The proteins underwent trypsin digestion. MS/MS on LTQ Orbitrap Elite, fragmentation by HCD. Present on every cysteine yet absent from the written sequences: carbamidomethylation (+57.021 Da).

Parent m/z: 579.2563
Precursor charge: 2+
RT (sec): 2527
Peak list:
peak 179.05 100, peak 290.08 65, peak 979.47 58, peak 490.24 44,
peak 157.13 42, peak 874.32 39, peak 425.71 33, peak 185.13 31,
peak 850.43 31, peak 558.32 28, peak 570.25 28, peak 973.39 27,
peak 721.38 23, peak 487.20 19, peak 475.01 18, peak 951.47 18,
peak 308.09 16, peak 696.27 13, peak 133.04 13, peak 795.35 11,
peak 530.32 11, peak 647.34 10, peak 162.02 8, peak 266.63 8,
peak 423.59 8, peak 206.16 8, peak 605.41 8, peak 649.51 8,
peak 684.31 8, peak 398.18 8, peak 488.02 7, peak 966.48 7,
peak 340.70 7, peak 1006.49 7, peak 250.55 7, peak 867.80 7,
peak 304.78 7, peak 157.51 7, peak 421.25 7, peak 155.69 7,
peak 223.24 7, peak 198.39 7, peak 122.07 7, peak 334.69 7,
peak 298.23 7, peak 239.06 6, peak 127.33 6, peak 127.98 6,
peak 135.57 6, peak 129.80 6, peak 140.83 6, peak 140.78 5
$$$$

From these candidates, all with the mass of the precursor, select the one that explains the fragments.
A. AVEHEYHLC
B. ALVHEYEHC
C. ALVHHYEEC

C, namely ALVHHYEEC. The b and y ions that match come to 3 for A, 8 for B and 13 for C.

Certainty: 99%
Peak assignments: y1 = 179.05, y2 = 308.09, y6 = 874.32, y7 = 973.39, y7++ = 487.20, b2 = 185.13, b4 = 421.25, b5 = 558.32, b6 = 721.38, b7 = 850.43, b7++ = 425.71, b8 = 979.47, b8++ = 490.24, y2-H2O = 290.08, a2 = 157.13, a5 = 530.32, a8 = 951.47, parent-H2O++ = 570.25, imm C(cam) = 133.04